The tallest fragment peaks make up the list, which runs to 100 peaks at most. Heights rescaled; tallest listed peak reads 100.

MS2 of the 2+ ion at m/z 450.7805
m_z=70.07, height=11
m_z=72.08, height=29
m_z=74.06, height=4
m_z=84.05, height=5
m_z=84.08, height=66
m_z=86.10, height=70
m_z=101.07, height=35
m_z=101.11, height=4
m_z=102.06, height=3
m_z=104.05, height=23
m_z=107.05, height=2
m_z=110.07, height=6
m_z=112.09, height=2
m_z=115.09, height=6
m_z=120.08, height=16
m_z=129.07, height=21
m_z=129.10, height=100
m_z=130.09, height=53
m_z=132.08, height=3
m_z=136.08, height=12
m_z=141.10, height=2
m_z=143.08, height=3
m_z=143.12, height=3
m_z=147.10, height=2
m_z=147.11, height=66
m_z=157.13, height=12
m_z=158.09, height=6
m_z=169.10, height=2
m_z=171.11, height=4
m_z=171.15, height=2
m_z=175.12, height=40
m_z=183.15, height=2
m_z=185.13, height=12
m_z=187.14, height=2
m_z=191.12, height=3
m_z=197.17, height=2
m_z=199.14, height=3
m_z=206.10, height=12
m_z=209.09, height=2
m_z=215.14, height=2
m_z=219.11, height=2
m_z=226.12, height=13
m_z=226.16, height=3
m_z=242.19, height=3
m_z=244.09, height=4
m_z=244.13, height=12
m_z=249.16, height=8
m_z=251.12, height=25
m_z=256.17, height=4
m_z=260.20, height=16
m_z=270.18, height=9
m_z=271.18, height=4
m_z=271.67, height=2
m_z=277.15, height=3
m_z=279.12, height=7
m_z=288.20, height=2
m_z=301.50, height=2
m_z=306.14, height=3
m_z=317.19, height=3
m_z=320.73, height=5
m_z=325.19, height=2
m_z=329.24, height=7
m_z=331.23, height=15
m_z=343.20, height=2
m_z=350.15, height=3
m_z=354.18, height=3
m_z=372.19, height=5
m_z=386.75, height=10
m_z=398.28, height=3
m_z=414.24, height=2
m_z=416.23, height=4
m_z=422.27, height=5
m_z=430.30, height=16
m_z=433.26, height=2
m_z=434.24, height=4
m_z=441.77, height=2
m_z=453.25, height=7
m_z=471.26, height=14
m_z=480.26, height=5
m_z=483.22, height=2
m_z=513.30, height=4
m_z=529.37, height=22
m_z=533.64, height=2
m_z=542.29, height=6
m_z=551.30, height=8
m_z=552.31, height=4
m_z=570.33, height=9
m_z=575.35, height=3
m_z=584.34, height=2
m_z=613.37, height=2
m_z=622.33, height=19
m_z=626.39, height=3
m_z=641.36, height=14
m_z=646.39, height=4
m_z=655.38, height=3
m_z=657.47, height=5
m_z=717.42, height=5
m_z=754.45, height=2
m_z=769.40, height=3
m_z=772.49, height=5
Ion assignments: [(147.11, "y1 +K"), (260.20, "y2 +L"), (331.23, "y3 +A"), (430.30, "y4 +V"), (529.37, "y5 +V"), (657.47, "y6 +K"), (329.24, "y6(2+)"), (772.49, "y7 +D"), (386.75, "y7(2+)"), (422.27, "y8(2+) +A"), (129.07, "b2 +GA"), (244.09, "b3 +D"), (372.19, "b4 +K"), (471.26, "b5 +V"), (570.33, "b6 +V"), (641.36, "b7 +A"), (754.45, "b8 +L"), (129.10, "y1-18"), (130.09, "y1-17"), (242.19, "y2-18"), (320.73, "y6-17(2+)"), (354.18, "b4-18"), (453.25, "b5-18"), (277.15, "b6-17(2+)"), (101.07, "a2"), (613.37, "a7"), (441.77, "p-18(2+)"), (143.12, "internal VA-28"), (157.13, "internal AL-28"), (171.11, "internal VA"), (171.15, "internal VV-28"), (185.13, "internal AL"), (199.14, "internal VV"), (244.13, "internal DK"), (270.18, "internal VVA"), (343.20, "internal DKV"), (398.28, "internal KVVA"), (414.24, "internal ADKV"), (72.08, "imm V"), (84.08, "imm K-17"), (86.10, "imm L/I"), (101.11, "imm K")]
Ranked matches:
- GADKVVALK - 99%
Mods: none
Calculated mass: 899.5440 Da
Intensity explained: 67%
Bonds covered: 8 of 8
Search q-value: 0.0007
Species: Streptomyces peucetius
Precursor neutral mass: 899.546 Da
Termini: one end was not made by the enzyme

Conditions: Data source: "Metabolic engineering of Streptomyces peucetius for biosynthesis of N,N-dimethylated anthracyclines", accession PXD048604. Taxon: Streptomyces peucetius subsp. caesius. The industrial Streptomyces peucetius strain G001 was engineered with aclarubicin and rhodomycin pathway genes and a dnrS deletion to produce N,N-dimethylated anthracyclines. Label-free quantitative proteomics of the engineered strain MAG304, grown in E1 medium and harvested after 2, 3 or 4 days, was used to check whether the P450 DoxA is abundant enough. Protein digestion was performed with trypsin. How were the spectra acquired? On Q Exactive HF, using HCD.